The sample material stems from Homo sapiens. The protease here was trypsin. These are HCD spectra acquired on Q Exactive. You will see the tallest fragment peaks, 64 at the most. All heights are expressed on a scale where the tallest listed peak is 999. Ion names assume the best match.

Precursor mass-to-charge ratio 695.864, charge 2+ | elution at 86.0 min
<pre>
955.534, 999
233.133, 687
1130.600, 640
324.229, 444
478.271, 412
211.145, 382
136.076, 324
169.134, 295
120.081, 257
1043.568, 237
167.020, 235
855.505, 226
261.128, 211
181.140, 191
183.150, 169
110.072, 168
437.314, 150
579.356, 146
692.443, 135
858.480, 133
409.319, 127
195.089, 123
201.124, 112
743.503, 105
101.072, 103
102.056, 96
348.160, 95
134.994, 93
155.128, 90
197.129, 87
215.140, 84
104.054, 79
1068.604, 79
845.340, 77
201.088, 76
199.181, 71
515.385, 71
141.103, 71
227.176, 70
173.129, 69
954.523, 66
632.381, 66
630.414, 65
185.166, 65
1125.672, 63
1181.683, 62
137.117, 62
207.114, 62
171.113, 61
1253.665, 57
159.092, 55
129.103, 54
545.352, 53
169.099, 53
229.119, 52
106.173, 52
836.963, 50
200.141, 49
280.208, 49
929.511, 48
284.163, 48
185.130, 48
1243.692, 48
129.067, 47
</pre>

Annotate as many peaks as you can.
102.056 -> immonium E; 104.054 -> immonium M; 136.076 -> immonium Y; 181.140 -> y1; 197.129 -> b2-CH4SO; 233.133 -> a2; 261.128 -> b2; 280.208 -> y2; 284.163 -> b3-CH4SO; 348.160 -> b3; 579.356 -> y5; 692.443 -> y6; 855.505 -> y7; 1043.568 -> y9; 1130.600 -> y10; 1243.692 -> y11

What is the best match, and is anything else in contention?
1. M(ox)ISGMYLGEIVR(+6)	firm

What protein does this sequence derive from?
Hexokinase-3 (HK3, P52790), residues 750 to 761 (shared; other genes: 2).

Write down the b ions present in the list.
b2 and b3.

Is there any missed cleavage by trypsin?
Missed cleavages: none.